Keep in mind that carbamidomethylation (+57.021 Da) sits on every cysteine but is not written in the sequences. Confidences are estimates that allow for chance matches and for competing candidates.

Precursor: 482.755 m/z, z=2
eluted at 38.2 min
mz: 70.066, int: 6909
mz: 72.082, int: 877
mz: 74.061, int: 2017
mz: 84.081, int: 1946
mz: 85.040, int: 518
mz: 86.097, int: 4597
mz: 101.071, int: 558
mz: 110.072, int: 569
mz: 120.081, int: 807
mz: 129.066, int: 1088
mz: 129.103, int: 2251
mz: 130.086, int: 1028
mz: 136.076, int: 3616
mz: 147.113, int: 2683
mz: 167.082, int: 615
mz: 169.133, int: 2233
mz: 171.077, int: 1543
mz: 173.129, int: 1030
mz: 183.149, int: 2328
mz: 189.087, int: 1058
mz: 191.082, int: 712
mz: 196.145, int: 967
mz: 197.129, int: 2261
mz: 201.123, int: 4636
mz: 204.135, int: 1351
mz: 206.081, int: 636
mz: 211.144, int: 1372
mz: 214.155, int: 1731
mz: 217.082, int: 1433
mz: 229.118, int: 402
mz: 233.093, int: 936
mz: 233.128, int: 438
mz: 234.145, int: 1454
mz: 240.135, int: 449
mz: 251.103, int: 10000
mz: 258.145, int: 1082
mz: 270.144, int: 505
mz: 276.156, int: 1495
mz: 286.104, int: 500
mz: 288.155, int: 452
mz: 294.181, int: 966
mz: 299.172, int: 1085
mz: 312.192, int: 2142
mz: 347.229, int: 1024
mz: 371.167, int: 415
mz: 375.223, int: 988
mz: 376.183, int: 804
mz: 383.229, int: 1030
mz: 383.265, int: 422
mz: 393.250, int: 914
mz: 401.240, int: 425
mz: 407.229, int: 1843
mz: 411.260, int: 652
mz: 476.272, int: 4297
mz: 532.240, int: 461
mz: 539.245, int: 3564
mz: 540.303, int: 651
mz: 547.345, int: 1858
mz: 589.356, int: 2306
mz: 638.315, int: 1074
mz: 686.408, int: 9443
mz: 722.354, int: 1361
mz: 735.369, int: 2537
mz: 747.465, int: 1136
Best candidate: DYPITVEK
Reliability: 0.99
Modifications: none | Cleavages seen: 6 of 7 | Stretches of unproven order: D1-Y2
Fragment assignments:
251.103 a2
686.408 y6
70.066 imm P
201.123 int TV
86.097 imm L/I
476.272 y4
136.076 imm Y
147.113 y1
183.149 int PI-CO
589.356 y5
129.103 y1-H2O
312.192 int PIT
74.061 imm T
84.081 imm K-NH3
276.156 y2
211.144 int PI
258.145 y2-H2O
173.129 int TV-CO
130.086 y1-NH3
375.223 y3
294.181 int PIT-H2O
72.082 imm V
411.260 int PITV
540.303 int PITVE
Likely also present: DLPVYGDGK, 2+, precursor 482.24. Ions: y2 204.135, b2 229.118, y4 376.183, y5 539.245, y6 638.315, y7 735.369

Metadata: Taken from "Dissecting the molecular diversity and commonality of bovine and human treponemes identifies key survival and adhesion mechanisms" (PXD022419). Sample details: organism: Treponema phagedenis; material: cell pellet. Digestion: trypsin. Measurements were performed with Q Exactive as the instrument.